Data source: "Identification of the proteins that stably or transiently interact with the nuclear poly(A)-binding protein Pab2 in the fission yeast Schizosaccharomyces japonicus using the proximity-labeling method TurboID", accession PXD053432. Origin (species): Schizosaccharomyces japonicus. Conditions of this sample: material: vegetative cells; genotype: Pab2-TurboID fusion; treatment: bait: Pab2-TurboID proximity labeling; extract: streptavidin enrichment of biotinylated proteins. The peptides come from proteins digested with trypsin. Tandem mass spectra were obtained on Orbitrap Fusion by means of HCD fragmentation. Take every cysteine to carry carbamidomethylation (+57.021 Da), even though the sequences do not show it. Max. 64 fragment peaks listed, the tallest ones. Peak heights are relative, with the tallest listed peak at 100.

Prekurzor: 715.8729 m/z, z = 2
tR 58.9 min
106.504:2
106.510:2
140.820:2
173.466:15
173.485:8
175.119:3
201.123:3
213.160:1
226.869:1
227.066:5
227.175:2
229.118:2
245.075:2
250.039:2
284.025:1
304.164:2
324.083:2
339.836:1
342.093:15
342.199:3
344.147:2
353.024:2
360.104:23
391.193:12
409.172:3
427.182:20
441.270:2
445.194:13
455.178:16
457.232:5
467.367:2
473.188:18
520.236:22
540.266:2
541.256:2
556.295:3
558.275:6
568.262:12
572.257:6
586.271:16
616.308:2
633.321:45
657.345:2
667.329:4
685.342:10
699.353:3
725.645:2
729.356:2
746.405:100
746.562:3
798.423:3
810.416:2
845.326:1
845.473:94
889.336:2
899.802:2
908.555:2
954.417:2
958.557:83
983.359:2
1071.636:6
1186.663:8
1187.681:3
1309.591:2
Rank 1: EDDILVLLESER - almost certain, 99%
Explained intensity: 84%
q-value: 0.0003
Residues whose order the peaks leave open: E1-D2
Marked peaks:
- 175.119: y1
- 304.164: y2
- 391.193: y3
- 520.236: y4
- 633.321: y5
- 746.405: y6
- 845.473: y7
- 958.557: y8
- 1071.636: y9
- 1186.663: y10
- 245.075: b2
- 360.104: b3
- 473.188: b4
- 586.271: b5
- 685.342: b6
- 798.423: b7
- 227.066: b2-18
- 342.093: b3-18
- 455.178: b4-18
- 568.262: b5-18
- 667.329: b6-18
- 445.194: a4
- 558.275: a5
- 657.345: a6
- 201.123: internal DI-28
- 213.160: internal LV
- 227.175: internal IL
- 229.118: internal DI
- 344.147: internal DDI
- 441.270: internal DILV
- 457.232: internal DDIL